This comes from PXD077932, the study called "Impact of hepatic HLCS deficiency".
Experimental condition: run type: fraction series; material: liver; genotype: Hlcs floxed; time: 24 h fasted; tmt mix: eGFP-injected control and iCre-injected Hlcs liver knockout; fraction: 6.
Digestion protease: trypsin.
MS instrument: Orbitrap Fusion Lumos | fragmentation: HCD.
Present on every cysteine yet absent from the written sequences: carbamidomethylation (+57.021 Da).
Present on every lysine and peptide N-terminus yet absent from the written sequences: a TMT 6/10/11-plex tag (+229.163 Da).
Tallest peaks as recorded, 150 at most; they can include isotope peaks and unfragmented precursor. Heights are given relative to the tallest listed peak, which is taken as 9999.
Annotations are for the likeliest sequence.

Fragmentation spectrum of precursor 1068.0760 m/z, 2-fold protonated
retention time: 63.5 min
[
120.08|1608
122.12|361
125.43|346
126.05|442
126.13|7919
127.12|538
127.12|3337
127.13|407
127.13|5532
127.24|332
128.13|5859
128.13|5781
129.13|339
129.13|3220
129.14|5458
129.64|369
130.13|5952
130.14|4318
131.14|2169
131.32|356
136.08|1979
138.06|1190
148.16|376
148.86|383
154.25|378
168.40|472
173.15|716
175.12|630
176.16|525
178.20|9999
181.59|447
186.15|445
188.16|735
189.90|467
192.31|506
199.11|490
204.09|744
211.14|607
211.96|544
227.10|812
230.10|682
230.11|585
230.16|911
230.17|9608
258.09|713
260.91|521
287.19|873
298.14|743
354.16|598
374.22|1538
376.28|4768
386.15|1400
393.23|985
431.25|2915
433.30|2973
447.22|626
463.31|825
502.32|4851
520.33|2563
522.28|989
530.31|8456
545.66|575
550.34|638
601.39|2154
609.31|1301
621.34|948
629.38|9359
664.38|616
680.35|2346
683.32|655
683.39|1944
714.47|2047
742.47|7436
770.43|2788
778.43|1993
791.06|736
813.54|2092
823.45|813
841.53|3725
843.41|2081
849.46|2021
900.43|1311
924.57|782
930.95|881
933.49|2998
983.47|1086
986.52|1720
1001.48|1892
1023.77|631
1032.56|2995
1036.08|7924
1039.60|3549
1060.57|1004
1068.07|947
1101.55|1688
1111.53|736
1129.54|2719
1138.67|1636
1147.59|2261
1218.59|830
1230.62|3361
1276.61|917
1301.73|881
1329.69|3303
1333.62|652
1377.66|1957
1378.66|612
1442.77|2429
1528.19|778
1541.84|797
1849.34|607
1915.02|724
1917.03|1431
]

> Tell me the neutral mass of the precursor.
Multiplying (m/z − 1.00728) by 2 gives a neutral mass of 2134.137 Da.

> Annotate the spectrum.
376.28 [y(1)] | 433.30 [y(2)] | 520.33 [y(3)] | 683.39 [y(4)] | 770.43 [y(5)] | 933.49 [y(6)] | 1032.56 [y(7)] | 1147.59 [y(8)] | 287.19 [b(1)] | 374.22 [b(2)] | 431.25 [b(3)] | 530.31 [b(4)] | 629.38 [b(5)] | 742.47 [b(6)] | 841.53 [b(7)] | 502.32 [y(3)-H2O] | 1230.62 [y(9)-CH4SO] | 1276.61 [y(9)-H2O] | 1329.69 [y(10)-CH4SO] | 1442.77 [y(11)-CH4SO] | 1541.84 [y(12)-CH4SO] | 924.57 [b(8)-CH4SO] | 1039.60 [b(9)-CH4SO] | 1138.67 [b(10)-CH4SO] | 1301.73 [b(11)-CH4SO] | 601.39 [a(5)] | 714.47 [a(6)] | 813.54 [a(7)] | 1036.08 [prec-CH4SO^2+] | 1068.07 [prec^2+] | 136.08 [Imm-Y] | 230.17 [whole tag] | 126.13 [reporter ion] | 127.12 [reporter ion] | 127.12 [reporter ion] | 127.13 [reporter ion] | 127.13 [reporter ion] | 128.13 [reporter ion] | 128.13 [reporter ion] | 129.13 [reporter ion] | 129.13 [reporter ion] | 129.14 [reporter ion] | 130.13 [reporter ion] | 130.14 [reporter ion] | 131.14 [reporter ion]

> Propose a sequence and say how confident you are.
#1 GSGVVIVM(ox)DVYSYSGK | 99%
Looks chimeric with: YESAYGTQFTPCQLLLDHANNSSK, 3+, precursor 1068.20. Ions: 463.31 [y(2)] | 522.28 [b(2)] | 550.34 [y(3)] | 609.31 [b(3)] | 664.38 [y(4)] | 680.35 [b(4)] | 778.43 [y(5)] | 843.41 [b(5)] | 849.46 [y(6)] | 900.43 [b(6)] | 986.52 [y(7)] | 1001.48 [b(7)] | 1101.55 [y(8)] | 1129.54 [b(8)] | 1377.66 [b(10)]